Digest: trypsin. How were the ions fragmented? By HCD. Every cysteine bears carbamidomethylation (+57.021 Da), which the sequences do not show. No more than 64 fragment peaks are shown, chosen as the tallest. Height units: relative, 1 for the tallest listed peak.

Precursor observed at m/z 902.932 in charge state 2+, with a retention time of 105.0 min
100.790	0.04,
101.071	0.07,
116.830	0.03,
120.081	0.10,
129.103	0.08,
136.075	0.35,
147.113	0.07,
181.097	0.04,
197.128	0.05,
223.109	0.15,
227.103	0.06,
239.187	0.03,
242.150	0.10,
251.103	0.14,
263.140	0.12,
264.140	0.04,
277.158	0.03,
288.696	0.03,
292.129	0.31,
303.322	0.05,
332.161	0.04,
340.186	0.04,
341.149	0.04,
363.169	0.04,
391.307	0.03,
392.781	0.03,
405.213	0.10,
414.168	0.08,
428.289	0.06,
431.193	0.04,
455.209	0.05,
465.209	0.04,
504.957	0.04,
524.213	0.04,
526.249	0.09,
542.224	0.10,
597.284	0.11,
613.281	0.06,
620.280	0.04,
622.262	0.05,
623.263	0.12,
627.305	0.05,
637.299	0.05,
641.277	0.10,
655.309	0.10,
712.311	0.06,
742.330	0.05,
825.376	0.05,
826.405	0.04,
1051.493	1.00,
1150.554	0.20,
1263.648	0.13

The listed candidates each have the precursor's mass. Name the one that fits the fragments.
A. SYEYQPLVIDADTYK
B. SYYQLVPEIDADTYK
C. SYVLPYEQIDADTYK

SYYQLVPEIDADTYK, listed as B. Count the b and y ions that match: 5 for A, 11 for B and 5 for C.

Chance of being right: 99%
Fragment matches: [(1051.493, "y9"), (136.075, "imm Y"), (292.129, "internal YQ"), (1150.554, "y10"), (223.109, "a2"), (251.103, "b2"), (1263.648, "y11"), (597.284, "y5"), (242.150, "internal QL"), (542.224, "b4"), (405.213, "internal YQL"), (655.309, "b5"), (641.277, "internal PEIDAD"), (526.249, "y4"), (414.168, "b3"), (129.103, "y1-H2O"), (101.071, "imm Q"), (147.113, "y1"), (227.103, "internal PE"), (712.311, "y6"), (637.299, "b5-H2O"), (197.128, "internal VP"), (524.213, "b4-H2O"), (340.186, "internal PEI")]